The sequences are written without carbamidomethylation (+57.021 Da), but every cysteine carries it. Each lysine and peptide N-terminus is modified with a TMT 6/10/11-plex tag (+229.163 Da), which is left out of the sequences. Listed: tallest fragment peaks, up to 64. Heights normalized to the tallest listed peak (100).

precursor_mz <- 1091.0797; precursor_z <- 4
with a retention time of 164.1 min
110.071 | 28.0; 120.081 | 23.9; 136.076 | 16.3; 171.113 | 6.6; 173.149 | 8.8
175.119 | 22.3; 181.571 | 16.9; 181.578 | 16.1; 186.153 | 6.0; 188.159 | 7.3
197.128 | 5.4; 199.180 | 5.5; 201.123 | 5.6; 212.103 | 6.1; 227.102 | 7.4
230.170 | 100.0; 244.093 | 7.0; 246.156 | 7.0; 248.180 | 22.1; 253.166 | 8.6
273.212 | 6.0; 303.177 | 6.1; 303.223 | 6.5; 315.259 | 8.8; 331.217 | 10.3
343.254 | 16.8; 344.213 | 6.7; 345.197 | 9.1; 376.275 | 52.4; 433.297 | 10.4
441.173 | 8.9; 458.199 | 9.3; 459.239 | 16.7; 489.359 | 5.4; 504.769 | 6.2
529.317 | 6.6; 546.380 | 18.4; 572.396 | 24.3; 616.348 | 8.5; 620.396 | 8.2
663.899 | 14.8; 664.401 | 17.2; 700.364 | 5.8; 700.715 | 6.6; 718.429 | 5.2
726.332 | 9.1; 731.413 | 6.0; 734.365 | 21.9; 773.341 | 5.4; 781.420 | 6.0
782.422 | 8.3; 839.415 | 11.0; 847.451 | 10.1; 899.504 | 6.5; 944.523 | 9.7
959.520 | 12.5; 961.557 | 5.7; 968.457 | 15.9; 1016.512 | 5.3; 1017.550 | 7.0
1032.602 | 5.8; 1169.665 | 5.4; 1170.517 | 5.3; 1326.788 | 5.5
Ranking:
1. NDFQLIGIQDGYLSLLQDSGEVREDLRLPEGDLGK, probable
PTMs: only the fixed ones
Error: -1.4 ppm
Backbone bonds with an ion: 11 of 34
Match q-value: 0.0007
Taxon: Mus musculus
Residues whose order the peaks leave open: F3-Q4, I6-G7, I8-D25, L26-L28, P29-E30, G31-D32
Fragment ions: 120.081 [imm(F)] | 136.076 [imm(Y)] | 230.170 [cleaved tag] | 344.213 [b1] | 376.275 [y1] | 433.297 [y2] | 459.239 [b2] | 546.380 [y3] | 663.899 [y10(2+)] | 664.401 [y10(2+) 13C] | 718.429 [y5] | 734.365 [b4] | 847.451 [b5] | 944.523 [y7] | 1017.550 [b7] | 1326.788 [y10]
Probable co-eluting peptide: DM[+15.9949]SFLESDCDEQLLITVAFNQPVK (3+, m/z 1091.88): 572.396 [y3] | 726.332 [b4] | 839.415 [b5] | 968.457 [b6] | 1032.602 [y7] | 1170.517 [b8]

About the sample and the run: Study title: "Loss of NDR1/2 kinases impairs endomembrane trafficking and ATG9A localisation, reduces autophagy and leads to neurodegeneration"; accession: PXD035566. In terms of species, the sample is from Mus musculus. The sample: strain: C57BL/6J background; material: hippocampus; time: postnatal day 20; extract: total proteome (phospho-enrichment flow-through), high-pH reversed-phase fraction; tmt mix: 5 control and 5 Ndr1/2 double knockout hippocampi; fraction: high-pH fraction 4. Digestion was done with trypsin. Instrument: Orbitrap Eclipse (fragmentation by HCD).